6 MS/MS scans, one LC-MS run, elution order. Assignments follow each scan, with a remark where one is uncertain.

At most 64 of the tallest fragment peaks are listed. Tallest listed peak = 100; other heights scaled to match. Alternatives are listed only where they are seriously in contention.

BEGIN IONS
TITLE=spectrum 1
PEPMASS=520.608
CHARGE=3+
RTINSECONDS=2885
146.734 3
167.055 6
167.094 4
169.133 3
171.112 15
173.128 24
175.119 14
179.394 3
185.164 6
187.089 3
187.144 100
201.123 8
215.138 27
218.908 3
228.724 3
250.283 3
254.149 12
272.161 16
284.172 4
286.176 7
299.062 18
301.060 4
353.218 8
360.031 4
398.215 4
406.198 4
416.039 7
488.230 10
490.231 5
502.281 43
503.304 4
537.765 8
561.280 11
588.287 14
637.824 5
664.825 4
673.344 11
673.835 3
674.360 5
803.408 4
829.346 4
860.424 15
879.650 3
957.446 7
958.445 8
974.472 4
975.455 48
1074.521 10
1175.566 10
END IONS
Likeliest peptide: TIAVTVN[+0.9840]GEIYNHK
Certainty: high
Chemical formula: C69H110N18O23 | Monoisotopic mass: 1558.7991 Da | Measured neutral mass: 1558.802 Da | Stretches of unproven order: T1-I2, H13-K14
Peaks accounted for: 284.172 is y2 | 398.215 is y3 | 561.280 is y4 | 674.360 is y5 | 803.408 is y6 | 860.424 is y7 | 975.455 is y8 | 488.230 is y8 2+ | 1074.521 is y9 | 537.765 is y9 2+ | 1175.566 is y10 | 588.287 is y10 2+ | 637.824 is y11 2+ | 673.344 is y12 2+ | 215.138 is b2 | 286.176 is b3 | 957.446 is y8-H2O | 664.825 is y12-NH3 2+ | 187.144 is a2 | 171.112 is int AV | 173.128 is int VT-CO | 201.123 is int VT | 254.149 is int AVT-H2O | 272.161 is int AVT | 406.198 is int EIY | 958.445 is y8-H2O M+1

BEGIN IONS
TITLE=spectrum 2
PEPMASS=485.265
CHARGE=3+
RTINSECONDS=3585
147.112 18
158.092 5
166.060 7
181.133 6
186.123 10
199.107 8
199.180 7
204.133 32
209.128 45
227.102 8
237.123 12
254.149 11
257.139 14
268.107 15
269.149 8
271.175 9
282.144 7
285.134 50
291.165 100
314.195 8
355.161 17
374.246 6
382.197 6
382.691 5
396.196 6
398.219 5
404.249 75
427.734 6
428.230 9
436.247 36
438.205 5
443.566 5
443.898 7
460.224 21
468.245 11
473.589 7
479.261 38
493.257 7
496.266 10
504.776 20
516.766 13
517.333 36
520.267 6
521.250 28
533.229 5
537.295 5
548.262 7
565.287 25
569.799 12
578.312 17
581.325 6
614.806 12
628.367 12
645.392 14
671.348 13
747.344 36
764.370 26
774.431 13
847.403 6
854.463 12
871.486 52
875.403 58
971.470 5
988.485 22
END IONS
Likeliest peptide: [+57.0215]-QLFHPEQLISGK
Certainty: low
Measured neutral mass: 1452.773 Da
Peaks accounted for: 147.112 is y1 | 204.133 is y2 | 291.165 is y3 | 404.249 is y4 | 517.333 is y5 | 645.392 is y6 | 774.431 is y7 | 871.486 is y8 | 436.247 is y8 2+ | 504.776 is y9 2+ | 578.312 is y10 2+ | 186.123 is y2-H2O | 628.367 is y6-NH3 | 314.195 is y6-H2O 2+ | 854.463 is y8-NH3 | 427.734 is y8-NH3 2+ | 496.266 is y9-NH3 2+ | 569.799 is y10-NH3 2+ | 282.144 is b2-NH3 | 428.230 is b3-H2O | 565.287 is b4-H2O | 396.196 is b6-H2O 2+ | 460.224 is b7-H2O 2+ | 516.766 is b8-H2O 2+ | 158.092 is a1 | 271.175 is a2 | 479.261 is precursor-H2O 3+ | 199.107 is int PE-CO | 227.102 is int PE | 257.139 is int FH-CO | 285.134 is int FH | 355.161 is int PEQ | 398.219 is int LFH | 468.245 is int PEQL | 581.325 is int PEQLI

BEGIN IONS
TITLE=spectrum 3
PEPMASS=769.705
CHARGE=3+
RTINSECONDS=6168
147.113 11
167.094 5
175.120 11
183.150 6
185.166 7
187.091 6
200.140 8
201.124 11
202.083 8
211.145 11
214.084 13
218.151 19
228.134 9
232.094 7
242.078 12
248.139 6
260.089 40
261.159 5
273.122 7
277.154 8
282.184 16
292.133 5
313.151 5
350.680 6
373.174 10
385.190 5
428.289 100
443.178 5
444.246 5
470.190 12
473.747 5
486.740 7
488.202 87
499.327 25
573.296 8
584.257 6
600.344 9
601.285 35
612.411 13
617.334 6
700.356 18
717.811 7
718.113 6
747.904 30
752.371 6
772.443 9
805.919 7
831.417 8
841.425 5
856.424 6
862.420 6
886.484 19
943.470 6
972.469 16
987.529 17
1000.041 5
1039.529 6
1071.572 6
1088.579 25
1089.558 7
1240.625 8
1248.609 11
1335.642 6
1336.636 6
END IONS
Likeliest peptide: [+57.0215]-SDLDIVSNASC[+57.0215]TTNC[+57.0215]LAPLAK
Certainty: medium
Measured neutral mass: 2306.093 Da
Peaks accounted for: 147.113 is y1 | 218.151 is y2 | 428.289 is y4 | 499.327 is y5 | 612.411 is y6 | 772.443 is y7 | 886.484 is y8 | 987.529 is y9 | 1088.579 is y10 | 1248.609 is y11 | 1335.642 is y12 | 260.089 is b2 | 373.174 is b3 | 488.202 is b4 | 601.285 is b5 | 700.356 is b6 | 972.469 is b9 | 200.140 is y2-H2O | 201.124 is y2-NH3 | 242.078 is b2-H2O | 470.190 is b4-H2O | 232.094 is a2 | 183.150 is int PL-CO | 202.083 is int SN | 211.145 is int PL | 273.122 is int SNA | 282.184 is int LAP | 1336.636 is y12 M+1

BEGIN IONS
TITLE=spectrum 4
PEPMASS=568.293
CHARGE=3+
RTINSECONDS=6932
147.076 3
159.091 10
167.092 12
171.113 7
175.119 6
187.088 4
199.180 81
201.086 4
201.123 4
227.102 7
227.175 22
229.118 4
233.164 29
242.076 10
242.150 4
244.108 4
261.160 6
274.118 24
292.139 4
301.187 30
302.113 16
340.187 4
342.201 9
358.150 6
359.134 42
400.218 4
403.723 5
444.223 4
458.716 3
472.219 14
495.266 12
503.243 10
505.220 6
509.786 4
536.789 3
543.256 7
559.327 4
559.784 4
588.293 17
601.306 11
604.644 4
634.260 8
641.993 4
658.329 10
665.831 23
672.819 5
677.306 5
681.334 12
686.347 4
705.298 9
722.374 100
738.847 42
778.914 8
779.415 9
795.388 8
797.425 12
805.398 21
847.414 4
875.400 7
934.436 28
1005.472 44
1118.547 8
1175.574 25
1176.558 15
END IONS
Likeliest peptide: LIDWGLAEFYH[+57.0215]PGK
Certainty: medium
Measured neutral mass: 1701.857 Da
Peaks accounted for: 301.187 is y3 | 495.266 is y4 | 658.329 is y5 | 805.398 is y6 | 934.436 is y7 | 1005.472 is y8 | 503.243 is y8 2+ | 559.784 is y9 2+ | 1175.574 is y10 | 588.293 is y10 2+ | 681.334 is y11 2+ | 738.847 is y12 2+ | 795.388 is y13 2+ | 227.175 is b2 | 342.201 is b3 | 458.716 is y7-H2O 2+ | 672.819 is y11-NH3 2+ | 199.180 is a2 | 171.113 is int GL | 201.086 is int AE | 201.123 is int ID-CO | 229.118 is int ID | 242.150 is int GLA | 244.108 is int WG | 274.118 is int DW-CO | 292.139 is int H[+57.0215]P | 302.113 is int DW | 358.150 is int YH[+57.0215] | 359.134 is int DWG | 472.219 is int IDWG | 505.220 is int FYH[+57.0215] | 634.260 is int EFYH[+57.0215] | 159.091 is Imm-W

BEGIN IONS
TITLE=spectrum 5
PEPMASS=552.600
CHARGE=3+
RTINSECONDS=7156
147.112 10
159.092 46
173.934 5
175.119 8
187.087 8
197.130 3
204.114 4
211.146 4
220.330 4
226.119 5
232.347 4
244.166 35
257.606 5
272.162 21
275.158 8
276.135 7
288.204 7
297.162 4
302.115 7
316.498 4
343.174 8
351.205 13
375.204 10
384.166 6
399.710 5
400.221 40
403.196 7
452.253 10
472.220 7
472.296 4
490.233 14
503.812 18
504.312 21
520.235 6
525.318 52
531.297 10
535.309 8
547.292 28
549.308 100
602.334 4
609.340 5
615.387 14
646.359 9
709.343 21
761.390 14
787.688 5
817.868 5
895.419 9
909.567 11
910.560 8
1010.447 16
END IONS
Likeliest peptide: [+57.0215]-TIQFVDWC[+57.0215]PTGFK
Certainty: medium
Measured neutral mass: 1654.778 Da
Peaks accounted for: 147.112 is y1 | 351.205 is y3 | 452.253 is y4 | 549.308 is y5 | 275.158 is y5 2+ | 709.343 is y6 | 895.419 is y7 | 1010.447 is y8 | 272.162 is b2 | 400.221 is b3 | 547.292 is b4 | 646.359 is b5 | 761.390 is b6 | 531.297 is y5-H2O | 244.166 is a2 | 276.135 is int QF | 302.115 is int DW | 375.204 is int QFV | 490.233 is int QFVD | 159.092 is Imm-W

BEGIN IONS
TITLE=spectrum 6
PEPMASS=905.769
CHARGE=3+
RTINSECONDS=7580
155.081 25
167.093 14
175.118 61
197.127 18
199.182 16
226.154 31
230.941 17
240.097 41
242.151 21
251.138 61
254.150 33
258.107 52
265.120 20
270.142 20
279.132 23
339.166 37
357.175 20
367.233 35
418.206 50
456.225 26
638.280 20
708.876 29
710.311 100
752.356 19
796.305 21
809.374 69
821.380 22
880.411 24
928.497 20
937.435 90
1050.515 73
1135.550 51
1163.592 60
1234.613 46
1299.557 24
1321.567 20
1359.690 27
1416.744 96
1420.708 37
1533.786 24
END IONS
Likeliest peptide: EQVFSTYSDNQPGVLIQVYEGE[+57.0215]R
Certainty: low
Measured neutral mass: 2714.285 Da
Peaks accounted for: 175.118 is y1 | 418.206 is y3 | 710.311 is y5 | 809.374 is y6 | 937.435 is y7 | 1050.515 is y8 | 1163.592 is y9 | 1416.744 is y12 | 708.876 is y12 2+ | 258.107 is b2 | 357.175 is b3 | 1299.557 is b11 | 265.120 is y4-H2O 2+ | 240.097 is b2-H2O | 339.166 is b3-H2O | 155.081 is int PG | 242.151 is int IQ | 254.150 is int PGV | 367.233 is int PGVL

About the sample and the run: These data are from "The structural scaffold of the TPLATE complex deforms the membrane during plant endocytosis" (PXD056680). Organism: Arabidopsis thaliana. Digest: trypsin.